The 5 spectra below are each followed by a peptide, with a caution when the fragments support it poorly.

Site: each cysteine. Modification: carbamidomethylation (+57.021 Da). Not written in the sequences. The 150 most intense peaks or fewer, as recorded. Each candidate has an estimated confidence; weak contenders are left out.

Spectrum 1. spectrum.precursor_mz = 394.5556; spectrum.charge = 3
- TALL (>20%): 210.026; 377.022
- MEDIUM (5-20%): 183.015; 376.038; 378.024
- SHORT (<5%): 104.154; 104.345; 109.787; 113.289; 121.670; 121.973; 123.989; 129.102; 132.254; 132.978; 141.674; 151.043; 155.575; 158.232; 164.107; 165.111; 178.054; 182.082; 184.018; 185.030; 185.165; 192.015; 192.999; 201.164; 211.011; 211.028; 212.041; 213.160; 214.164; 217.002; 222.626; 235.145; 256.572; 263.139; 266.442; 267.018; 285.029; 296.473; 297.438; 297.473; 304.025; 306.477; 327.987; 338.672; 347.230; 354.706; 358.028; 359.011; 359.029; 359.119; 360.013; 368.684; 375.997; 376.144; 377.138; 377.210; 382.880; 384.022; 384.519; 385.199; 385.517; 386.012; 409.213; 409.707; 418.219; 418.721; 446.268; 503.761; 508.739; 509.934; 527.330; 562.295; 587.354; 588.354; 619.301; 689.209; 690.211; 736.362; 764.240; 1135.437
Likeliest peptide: EHIIENVISK
How sure: 60%
What each peak is:
  129.102 y1-H2O
  347.230 y3
  368.684 b6++
  409.213 b7-H2O++
  409.707 b7-NH3++
  418.219 b7++
  418.721 b7++ iso1
  736.362 b6

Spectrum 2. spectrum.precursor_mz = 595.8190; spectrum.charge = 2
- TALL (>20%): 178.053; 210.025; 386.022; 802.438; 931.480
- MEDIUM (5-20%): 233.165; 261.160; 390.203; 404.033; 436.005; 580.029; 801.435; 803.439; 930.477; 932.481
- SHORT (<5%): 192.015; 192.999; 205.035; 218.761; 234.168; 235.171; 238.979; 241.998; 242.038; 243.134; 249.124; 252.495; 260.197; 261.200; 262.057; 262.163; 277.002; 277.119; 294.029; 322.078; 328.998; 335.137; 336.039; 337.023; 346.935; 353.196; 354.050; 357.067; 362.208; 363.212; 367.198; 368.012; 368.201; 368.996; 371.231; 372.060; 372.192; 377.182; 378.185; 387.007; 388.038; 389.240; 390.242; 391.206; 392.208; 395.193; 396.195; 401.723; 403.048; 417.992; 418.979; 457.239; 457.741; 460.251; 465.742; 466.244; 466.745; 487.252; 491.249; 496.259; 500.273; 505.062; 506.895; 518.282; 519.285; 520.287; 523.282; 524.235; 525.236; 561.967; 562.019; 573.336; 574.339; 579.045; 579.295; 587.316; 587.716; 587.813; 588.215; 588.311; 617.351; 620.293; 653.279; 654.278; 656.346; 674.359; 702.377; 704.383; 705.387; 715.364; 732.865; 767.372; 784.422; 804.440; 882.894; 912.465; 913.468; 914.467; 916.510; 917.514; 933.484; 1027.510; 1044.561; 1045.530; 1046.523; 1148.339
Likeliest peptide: FIEPSVEEIK
How sure: 90%
What each peak is:
  233.165 a2
  234.168 a2 iso1
  235.171 a2 iso2
  260.197 y2
  261.160 b2
  261.200 y2 iso1
  262.163 b2 iso1
  362.208 a3
  371.231 y3-H2O
  372.192 b3-H2O
  389.240 y3
  390.203 b3
  390.242 y3 iso1
  465.742 y8++
  487.252 b4
  500.273 y4-H2O
  518.282 y4
  617.351 y5
  704.383 y6
  801.435 y7
  912.465 y8-H2O
  930.477 y8

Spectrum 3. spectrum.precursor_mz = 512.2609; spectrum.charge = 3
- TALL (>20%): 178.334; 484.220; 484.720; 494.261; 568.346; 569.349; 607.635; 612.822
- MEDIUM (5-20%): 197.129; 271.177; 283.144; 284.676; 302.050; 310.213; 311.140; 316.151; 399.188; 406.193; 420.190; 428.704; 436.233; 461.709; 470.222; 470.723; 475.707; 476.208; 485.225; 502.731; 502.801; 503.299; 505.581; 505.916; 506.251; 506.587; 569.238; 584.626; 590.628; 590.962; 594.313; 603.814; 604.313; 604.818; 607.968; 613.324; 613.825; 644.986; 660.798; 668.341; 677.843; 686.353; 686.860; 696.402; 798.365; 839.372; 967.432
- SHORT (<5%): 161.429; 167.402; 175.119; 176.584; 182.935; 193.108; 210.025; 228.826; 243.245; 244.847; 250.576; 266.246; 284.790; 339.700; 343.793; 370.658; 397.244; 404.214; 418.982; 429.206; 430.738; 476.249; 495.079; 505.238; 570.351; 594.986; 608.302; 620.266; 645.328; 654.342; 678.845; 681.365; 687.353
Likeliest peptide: YFEHVYQPPNLK
How sure: 90%
What each peak is:
  283.144 a2
  284.676 y5++
  311.140 b2
  420.190 b6++
  475.707 b7-NH3++
  476.208 b7-NH3++ iso1
  484.220 b7++
  484.720 b7++ iso1
  485.225 b7++ iso2
  568.346 y5
  569.349 y5 iso1
  570.351 y5 iso2
  603.814 y10-H2O++
  604.313 y10-H2O++ iso1
  604.818 y10-H2O++ iso2
  612.822 y10++
  613.324 y10++ iso1
  613.825 y10++ iso2
  677.843 y11-NH3++
  686.353 y11++
  686.860 y11++ iso1
  696.402 y6
  839.372 b6
  967.432 b7

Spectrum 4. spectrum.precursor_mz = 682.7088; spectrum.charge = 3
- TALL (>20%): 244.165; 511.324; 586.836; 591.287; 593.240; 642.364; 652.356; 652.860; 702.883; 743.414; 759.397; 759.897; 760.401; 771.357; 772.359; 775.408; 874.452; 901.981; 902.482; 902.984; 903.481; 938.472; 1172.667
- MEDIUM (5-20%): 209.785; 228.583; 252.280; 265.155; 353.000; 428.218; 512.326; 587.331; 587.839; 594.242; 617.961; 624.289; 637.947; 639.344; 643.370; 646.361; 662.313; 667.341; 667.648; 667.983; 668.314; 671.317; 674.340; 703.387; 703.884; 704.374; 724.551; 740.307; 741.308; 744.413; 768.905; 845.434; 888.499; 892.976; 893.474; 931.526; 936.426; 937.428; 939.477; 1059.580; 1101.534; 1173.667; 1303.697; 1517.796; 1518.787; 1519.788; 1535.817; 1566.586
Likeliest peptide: TGAGFIVALTGAIMTMPGLPK
How sure: 90%
What each peak is:
  244.165 y2
  511.324 y5
  512.326 y5 iso1
  642.364 y6
  643.370 y6 iso1
  646.361 b7
  743.414 y7
  744.413 y7 iso1
  874.452 y8
  931.526 b10
  1059.580 b12
  1172.667 b13
  1173.667 b13 iso1
  1303.697 b14
  1517.796 b16-H2O
  1518.787 b16-H2O iso1
  1519.788 b16-H2O iso2

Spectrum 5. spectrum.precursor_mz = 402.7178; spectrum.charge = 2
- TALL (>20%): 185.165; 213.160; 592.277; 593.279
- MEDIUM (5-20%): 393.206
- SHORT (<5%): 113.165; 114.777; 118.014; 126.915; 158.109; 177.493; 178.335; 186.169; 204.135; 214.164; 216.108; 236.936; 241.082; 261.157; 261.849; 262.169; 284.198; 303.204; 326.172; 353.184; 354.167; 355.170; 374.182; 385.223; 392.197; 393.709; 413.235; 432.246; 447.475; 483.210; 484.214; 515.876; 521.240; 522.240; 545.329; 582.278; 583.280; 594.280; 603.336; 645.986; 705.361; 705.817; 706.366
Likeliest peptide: VIAEMGGK
How sure: 99%
What each peak is:
  185.165 a2
  186.169 a2 iso1
  204.135 y2
  213.160 b2
  214.164 b2 iso1
  261.157 y3
  284.198 b3
  353.184 y7++
  392.197 y4
  413.235 b4
  521.240 y5
  522.240 y5 iso1
  592.277 y6
  593.279 y6 iso1
  594.280 y6 iso2
  705.361 y7
  706.366 y7 iso1

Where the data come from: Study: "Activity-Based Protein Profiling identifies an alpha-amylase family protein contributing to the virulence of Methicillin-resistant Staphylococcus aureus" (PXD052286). The sample derives from Staphylococcus aureus. Experimental condition: strain: USA300 JE2; material: cells; medium: tryptic soy agar with 100 mM MgCl2; time: 24 h growth; extract: streptavidin enrichment of probe-labelled proteins. The sample was digested using trypsin. Mass spectrometer: LTQ Orbitrap. Fragmentation method: CID.